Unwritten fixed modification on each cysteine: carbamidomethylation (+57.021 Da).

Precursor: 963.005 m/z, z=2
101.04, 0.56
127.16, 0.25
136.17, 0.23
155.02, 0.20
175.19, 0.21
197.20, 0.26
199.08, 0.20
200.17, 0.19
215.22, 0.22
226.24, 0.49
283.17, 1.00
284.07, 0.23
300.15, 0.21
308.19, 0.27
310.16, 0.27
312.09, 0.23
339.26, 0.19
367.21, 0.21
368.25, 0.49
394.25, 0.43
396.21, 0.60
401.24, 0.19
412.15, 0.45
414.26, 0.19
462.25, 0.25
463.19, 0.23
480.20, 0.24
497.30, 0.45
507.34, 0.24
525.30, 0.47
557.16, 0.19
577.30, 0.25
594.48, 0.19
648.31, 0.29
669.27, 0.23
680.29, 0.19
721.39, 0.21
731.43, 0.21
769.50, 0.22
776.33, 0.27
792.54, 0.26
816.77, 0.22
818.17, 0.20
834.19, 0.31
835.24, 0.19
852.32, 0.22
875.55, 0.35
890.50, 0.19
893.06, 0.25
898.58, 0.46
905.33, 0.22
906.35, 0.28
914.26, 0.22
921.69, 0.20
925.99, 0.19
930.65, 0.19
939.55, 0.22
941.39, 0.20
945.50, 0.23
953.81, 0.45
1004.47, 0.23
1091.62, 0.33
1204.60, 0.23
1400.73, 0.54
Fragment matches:
| m/z | ion |
|---|---|
| 577.30 | y6+ |
| 648.31 | y7+ +A |
| 776.33 | y8+ +Q |
| 875.55 | y9+ +V |
| 1004.47 | y10+ +E |
| 1091.62 | y11+ +S |
| 1204.60 | y12+ +L |
| 1400.73 | y14+ +PV |
| 155.02 | b2+ +GP |
| 283.17 | b3+ +Q |
| 396.21 | b4+ +I |
| 525.30 | b5+ +E |
| 721.39 | b7+ +PV |
| 507.34 | b5-H2O+ |
| 127.16 | a2+ |
| 368.25 | a4+ |
| 497.30 | a5+ |
| 953.81 | parent-H2O++ |
Likeliest peptide: GPQIEPVLSEVQANSAASK
Conf.: 99%
Not ruled out: -
Theoretical neutral mass: 1923.9902 Da
Cleavages seen: 11 of 18
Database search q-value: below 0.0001
Stretches of unproven order: G1-P2, P6-V7, N14-K19

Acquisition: The sample under study is from Salmonella phage SPN3US. Sample details: material: cells; medium: M9CA medium with glucose. Cleavage enzyme: trypsin. Data acquired on Orbitrap Fusion Lumos. Fragment m/z values are accurate only to about 0.5.